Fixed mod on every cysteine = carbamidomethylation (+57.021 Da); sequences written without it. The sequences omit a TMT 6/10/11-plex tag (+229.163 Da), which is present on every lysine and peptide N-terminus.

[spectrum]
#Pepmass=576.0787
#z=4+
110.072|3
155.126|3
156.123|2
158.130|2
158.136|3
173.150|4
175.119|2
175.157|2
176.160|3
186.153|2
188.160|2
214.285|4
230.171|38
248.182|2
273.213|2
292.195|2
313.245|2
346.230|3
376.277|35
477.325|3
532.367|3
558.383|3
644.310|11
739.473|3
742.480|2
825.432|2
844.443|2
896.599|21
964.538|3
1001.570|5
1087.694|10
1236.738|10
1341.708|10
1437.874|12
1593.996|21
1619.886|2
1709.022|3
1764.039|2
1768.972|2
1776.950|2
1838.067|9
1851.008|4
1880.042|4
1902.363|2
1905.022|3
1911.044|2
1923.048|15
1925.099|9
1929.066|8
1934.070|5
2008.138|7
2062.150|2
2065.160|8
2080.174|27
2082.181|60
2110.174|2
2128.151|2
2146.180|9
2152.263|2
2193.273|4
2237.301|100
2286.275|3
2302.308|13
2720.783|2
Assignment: M(+15.99)SEDKPQDYKK
Match confidence: high, 99%
Could also be: none
PTMs: oxidation on M1
Monoisotopic mass: 2300.2858 Da
Mass error: -0.0 ppm
Intensity explained: 31%
Protein match: Catenin beta-1 (CTNNB1, P35222)
Residues: 662-672
Neutral mass: 2300.286 Da
Ion assignments: intact tag (230.171); y1 (376.277); b4-CH4SO (644.310); y3 (896.599); b5-CH4SO (1001.570); y6 (1236.738); b8-CH4SO (1341.708); y7 (1593.996); y8 (1709.022); y9 (1838.067); y10 (1925.099)

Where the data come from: The sample originates from Homo sapiens. Experimental condition: strain: iPSC line with NKX2-1 GFP and SFTPC tdTomato reporters; material: iPSC-derived alveolar epithelial type 2 cells; genotype: doxycycline-inducible KRAS G12D in AAVS1; extract: whole proteome; tmt mix: doxycycline vs vehicle. The digest was prepared with trypsin. Data were collected on Q Exactive HF-X. The software merged each recognised isotope cluster into one peak at charge 1.